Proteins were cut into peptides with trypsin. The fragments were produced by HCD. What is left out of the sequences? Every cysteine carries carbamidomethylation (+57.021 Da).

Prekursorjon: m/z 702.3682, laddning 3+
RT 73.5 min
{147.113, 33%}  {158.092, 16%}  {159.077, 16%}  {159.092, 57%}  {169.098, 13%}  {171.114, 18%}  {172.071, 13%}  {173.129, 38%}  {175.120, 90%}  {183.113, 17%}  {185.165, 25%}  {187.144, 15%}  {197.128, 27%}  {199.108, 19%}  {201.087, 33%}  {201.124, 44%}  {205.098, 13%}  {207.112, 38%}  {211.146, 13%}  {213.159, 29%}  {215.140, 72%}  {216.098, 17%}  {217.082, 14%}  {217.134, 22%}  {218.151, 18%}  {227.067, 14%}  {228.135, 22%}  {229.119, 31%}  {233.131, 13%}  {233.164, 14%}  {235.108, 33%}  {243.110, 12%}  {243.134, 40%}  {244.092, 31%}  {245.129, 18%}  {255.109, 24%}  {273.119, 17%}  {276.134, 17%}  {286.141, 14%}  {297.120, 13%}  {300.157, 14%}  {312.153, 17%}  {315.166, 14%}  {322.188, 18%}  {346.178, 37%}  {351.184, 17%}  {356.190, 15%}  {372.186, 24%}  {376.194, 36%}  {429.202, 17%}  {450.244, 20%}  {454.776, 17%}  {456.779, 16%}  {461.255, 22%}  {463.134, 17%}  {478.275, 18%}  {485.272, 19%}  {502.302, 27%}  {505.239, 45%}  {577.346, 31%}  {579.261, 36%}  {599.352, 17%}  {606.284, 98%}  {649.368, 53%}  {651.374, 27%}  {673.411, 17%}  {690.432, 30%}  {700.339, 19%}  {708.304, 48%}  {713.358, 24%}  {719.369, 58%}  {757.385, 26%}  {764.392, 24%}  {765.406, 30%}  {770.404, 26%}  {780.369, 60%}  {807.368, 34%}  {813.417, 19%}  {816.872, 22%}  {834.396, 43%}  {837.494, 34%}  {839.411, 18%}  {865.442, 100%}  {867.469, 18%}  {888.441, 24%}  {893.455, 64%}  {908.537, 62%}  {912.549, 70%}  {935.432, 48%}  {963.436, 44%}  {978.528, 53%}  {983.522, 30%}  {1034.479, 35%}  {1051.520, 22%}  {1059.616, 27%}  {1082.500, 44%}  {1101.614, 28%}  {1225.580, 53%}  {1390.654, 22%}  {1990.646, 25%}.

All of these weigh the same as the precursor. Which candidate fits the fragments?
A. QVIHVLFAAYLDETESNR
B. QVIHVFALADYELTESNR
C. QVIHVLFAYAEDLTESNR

Final answer: C, QVIHVLFAYAEDLTESNR.

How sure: probable
Marked peaks:
  175.120 y1+
  376.194 y3+
  505.239 y4+
  606.284 y5+
  719.369 y6+
  834.396 y7+
  963.436 y8+
  1034.479 y9+
  228.135 b2+
  478.275 b4+
  577.346 b5+
  690.432 b6+
  837.494 b7+
  908.537 b8+
  454.776 b8++
  865.442 b15++
  158.092 y1-NH3+
  351.184 y6-H2O++
  461.255 b4-NH3+
  673.411 b6-NH3+